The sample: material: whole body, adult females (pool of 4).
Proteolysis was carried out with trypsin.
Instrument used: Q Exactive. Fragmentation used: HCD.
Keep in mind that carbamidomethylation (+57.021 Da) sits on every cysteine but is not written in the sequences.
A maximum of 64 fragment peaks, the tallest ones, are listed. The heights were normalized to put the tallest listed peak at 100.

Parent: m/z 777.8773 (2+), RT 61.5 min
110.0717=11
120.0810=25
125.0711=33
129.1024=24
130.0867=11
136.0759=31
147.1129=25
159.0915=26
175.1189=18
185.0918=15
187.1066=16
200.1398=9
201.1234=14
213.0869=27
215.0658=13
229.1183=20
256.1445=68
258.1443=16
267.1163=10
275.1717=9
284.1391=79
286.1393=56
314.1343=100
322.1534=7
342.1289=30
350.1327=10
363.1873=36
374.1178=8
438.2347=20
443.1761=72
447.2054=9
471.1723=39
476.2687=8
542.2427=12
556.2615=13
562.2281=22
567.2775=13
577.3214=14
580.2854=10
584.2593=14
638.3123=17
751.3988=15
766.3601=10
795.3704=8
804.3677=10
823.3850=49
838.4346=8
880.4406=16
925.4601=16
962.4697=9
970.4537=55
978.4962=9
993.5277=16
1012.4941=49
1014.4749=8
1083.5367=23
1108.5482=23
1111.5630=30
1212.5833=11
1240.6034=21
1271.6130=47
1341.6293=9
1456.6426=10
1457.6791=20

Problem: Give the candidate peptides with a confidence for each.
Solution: PWYDLELAEYQK [0.99]

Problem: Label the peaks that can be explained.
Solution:
y1: 147.11
y2: 275.17
y3: 438.23
y4: 567.28
y5: 638.31
y6: 751.40
y7: 880.44
y8: 993.53
y9: 1108.55
y10: 1271.61
y11: 1457.68
b2: 284.14
b3: 447.21
b4: 562.23
y1-H2O: 129.10
y1-NH3: 130.09
y2-NH3: 258.14
a2: 256.14
Imm-Y: 136.08
Imm-W: 159.09